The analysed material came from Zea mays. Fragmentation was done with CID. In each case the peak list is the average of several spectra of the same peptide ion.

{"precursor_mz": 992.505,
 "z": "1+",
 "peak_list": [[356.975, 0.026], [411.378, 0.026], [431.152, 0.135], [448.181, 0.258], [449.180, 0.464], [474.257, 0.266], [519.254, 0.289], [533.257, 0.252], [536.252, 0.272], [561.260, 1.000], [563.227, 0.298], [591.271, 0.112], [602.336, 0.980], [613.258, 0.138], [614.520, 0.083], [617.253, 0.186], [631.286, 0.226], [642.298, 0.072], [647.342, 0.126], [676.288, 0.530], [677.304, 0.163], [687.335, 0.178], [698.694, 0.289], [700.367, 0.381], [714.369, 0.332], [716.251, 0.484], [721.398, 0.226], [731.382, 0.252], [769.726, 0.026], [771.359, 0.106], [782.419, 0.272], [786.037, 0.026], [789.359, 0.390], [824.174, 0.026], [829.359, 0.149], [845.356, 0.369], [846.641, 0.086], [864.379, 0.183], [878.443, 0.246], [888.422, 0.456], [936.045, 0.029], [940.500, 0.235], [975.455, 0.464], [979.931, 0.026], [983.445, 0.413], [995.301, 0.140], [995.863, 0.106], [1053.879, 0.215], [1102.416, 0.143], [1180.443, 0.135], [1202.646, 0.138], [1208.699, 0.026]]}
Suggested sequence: NFEGLDLGK
Assignment confidence: 99%
PTMs: none
Formula: C44H69N11O15
Calculated monoisotopic mass: 991.4975 Da
Matched intensity: 41%
Cleavages seen: 7 of 8
Protein match: Glycolate oxidase 1 (GO1, A0A3L6E0R4)
Residues whose order the peaks leave open: G8-K9
Matched peaks: 431.152 = b4-NH3, 448.181 = b4, 533.257 = a5, 561.260 = b5, 602.336 = y6, 676.288 = b6, 714.369 = y7-NH3, 731.382 = y7, 771.359 = b7-H2O, 789.359 = b7, 829.359 = b8-NH3, 878.443 = y8, 975.455 = precursor-NH3